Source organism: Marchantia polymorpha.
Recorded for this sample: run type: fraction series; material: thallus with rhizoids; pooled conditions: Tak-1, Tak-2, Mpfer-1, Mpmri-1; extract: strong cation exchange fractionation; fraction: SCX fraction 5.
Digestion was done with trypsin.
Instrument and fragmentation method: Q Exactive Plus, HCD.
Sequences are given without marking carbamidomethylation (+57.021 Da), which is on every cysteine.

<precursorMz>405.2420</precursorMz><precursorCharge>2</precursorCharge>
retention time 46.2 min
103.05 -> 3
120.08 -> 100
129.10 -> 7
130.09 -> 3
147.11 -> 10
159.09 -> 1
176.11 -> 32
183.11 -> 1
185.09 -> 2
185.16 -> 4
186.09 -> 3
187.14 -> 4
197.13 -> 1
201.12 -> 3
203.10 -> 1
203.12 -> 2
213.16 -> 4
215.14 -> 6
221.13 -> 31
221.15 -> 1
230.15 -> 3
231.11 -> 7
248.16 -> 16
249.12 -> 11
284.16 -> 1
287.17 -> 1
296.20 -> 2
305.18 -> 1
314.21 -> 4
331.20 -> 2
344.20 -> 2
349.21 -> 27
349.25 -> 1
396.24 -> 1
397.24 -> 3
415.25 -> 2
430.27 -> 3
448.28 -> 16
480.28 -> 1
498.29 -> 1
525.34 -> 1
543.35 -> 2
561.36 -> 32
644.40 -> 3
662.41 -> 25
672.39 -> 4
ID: FTLVTTK
ID confidence: very strong
PTMs: none; Molecular formula: C38H64N8O11; Monoisotopic mass: 808.4695 Da; Bond coverage: 6 of 6
Labelled peaks: y1 (147.11), y2 (248.16), y3 (349.21), y4 (448.28), y5 (561.36), y6 (662.41), b2 (249.12), y1-18 (129.10), y1-17 (130.09), y2-18 (230.15), y3-18 (331.20), y4-18 (430.27), y5-18 (543.35), y6-18 (644.40), b2-18 (231.11), b3-18 (344.20), a2 (221.13), parent-18^2+ (396.24), VT-18 internal (183.11), TT-18 internal (185.09), LV-28 internal (185.16), TL-28 internal (187.14), TL-18 internal (197.13), VT internal (201.12), TT internal (203.10), LV internal (213.16), TL internal (215.14), TLV-18 internal (296.20), TLV internal (314.21), TLVT internal (415.25), Imm-F (120.08)